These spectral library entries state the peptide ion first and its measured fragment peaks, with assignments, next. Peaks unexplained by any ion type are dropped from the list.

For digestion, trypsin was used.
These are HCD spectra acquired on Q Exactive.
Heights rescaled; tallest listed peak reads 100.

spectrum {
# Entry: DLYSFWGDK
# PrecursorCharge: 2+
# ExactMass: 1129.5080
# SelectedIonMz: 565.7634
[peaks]
120.0805;19 "imm F" / 129.1023;6 "y1-H2O" / 130.0862;4 "y1-NH3" / 136.0754;57 "imm Y" / 147.1124;7 "y1" / 159.0917;15 "imm W" / 201.1230;100 "a2" / 223.1066;4 "internal YS-CO" /
229.1184;15 "b2" / 251.1004;4 "internal YS" / 262.1391;5 "y2" / 319.1613;26 "y3" / 359.1334;5 "internal WGD" / 505.2397;24 "y4" / 652.3030;12 "y5" / 739.3406;25 "y6" /
902.4012;29 "y7"
}
Confidence: firm

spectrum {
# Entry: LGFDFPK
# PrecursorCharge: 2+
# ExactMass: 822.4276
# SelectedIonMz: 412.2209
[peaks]
120.0807;52 "imm F" / 129.1025;19 "y1-H2O" / 130.0864;11 "y1-NH3" / 143.1175;13 "a2" / 147.1125;21 "y1" / 171.1119;13 "b2" / 177.1020;6 "internal GF-CO" / 205.0970;9 "internal GF" /
226.1550;17 "y2-H2O" / 235.1071;5 "internal FD-CO" / 244.1650;100 "y2" / 263.1023;6 "internal FD" / 320.1233;32 "internal GFD" / 391.2333;23 "y3" / 506.2592;12 "y4" / 653.3231;13 "y5" /
710.3492;54 "y6"
}
Confidence: firm

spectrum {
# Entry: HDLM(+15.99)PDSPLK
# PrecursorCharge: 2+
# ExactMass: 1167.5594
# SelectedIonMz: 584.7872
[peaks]
110.0713;100 "imm H" / 129.1021;28 "y1-H2O" / 130.0861;17 "y1-NH3" / 147.1126;32 "y1" / 253.0923;58 "b2" / 260.1979;5 "y2" / 300.1174;8 "internal PDS" / 348.1640;19 "b3-H2O" /
357.2485;24 "y3" / 366.1774;15 "b3" / 444.2812;29 "y4" / 449.2136;10 "b4-CH4SO" / 513.2097;28 "b4" / 552.7883;26 "prec-CH4SO++" / 656.3617;29 "y6" / 661.2941;7 "b6-CH4SO" /
725.2878;6 "b6" / 794.3172;12 "b7-H2O" / 812.3206;14 "b7" / 852.4767;17 "y8-CH4SO" / 916.4800;9 "y8" / 967.5076;17 "y9-CH4SO" / 1031.5078;11 "y9"
}
Confidence: firm